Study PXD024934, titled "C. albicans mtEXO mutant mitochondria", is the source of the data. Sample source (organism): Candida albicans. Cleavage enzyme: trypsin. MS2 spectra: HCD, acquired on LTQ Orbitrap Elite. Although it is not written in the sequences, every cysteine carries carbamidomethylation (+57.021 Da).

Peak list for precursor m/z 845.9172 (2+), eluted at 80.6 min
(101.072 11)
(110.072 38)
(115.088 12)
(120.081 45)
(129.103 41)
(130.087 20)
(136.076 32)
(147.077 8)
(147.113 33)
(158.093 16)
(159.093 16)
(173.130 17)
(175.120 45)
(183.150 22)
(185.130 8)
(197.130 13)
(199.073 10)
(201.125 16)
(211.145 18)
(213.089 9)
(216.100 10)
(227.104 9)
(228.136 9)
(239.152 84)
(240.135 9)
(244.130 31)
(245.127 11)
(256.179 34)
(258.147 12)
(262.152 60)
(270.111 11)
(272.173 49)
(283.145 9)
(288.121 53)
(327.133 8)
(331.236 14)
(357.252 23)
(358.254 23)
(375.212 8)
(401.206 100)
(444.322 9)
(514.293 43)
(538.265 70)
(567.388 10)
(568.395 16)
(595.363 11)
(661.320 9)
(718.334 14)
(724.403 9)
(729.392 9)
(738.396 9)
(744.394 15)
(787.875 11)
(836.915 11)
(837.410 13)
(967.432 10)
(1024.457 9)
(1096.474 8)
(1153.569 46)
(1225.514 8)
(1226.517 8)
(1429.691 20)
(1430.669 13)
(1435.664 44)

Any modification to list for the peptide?
No, none to report.

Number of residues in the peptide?
Its length is 13 residues.

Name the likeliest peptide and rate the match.
VRPLEEQWDFESR
Assignment confidence: near certain, 99%

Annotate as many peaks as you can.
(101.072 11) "immonium Q"
(110.072 38) "none"
(115.088 12) "none"
(120.081 45) "immonium F"
(129.103 41) "none"
(130.087 20) "none"
(136.076 32) "none"
(147.077 8) "none"
(147.113 33) "none"
(158.093 16) "y1-NH3"
(159.093 16) "immonium W"
(173.130 17) "none"
(175.120 45) "y1"
(183.150 22) "int(PL-CO)"
(185.130 8) "none"
(197.130 13) "none"
(199.073 10) "none"
(201.125 16) "none"
(211.145 18) "int(PL)"
(213.089 9) "none"
(216.100 10) "none"
(227.104 9) "none"
(228.136 9) "none"
(239.152 84) "b2-NH3"
(240.135 9) "none"
(244.130 31) "none"
(245.127 11) "y2-NH3"
(256.179 34) "b2"
(258.147 12) "none"
(262.152 60) "y2"
(270.111 11) "none"
(272.173 49) "none"
(283.145 9) "none"
(288.121 53) "none"
(327.133 8) "none"
(331.236 14) "none"
(357.252 23) "none"
(358.254 23) "none"
(375.212 8) "none"
(401.206 100) "none"
(444.322 9) "none"
(514.293 43) "none"
(538.265 70) "y4"
(567.388 10) "none"
(568.395 16) "none"
(595.363 11) "b5"
(661.320 9) "none"
(718.334 14) "y11^2"
(724.403 9) "b6"
(729.392 9) "none"
(738.396 9) "none"
(744.394 15) "none"
(787.875 11) "y12-NH3^2"
(836.915 11) "precursor-H2O^2"
(837.410 13) "precursor-NH3^2"
(967.432 10) "y7"
(1024.457 9) "none"
(1096.474 8) "y8"
(1153.569 46) "b9"
(1225.514 8) "y9"
(1226.517 8) "y9 iso1"
(1429.691 20) "b11"
(1430.669 13) "none"
(1435.664 44) "y11"

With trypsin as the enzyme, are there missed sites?
Count: 0.

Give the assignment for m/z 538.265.
m/z 538.265 is labelled y4, which refers to the last 4 residues (FESR), charge 1+.

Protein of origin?
Oxysterol-binding protein-like protein OBPalpha (OBPALPHA, Q9UW21), residues 308 to 320.

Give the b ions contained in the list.
b2, b5, b6, b9 and b11.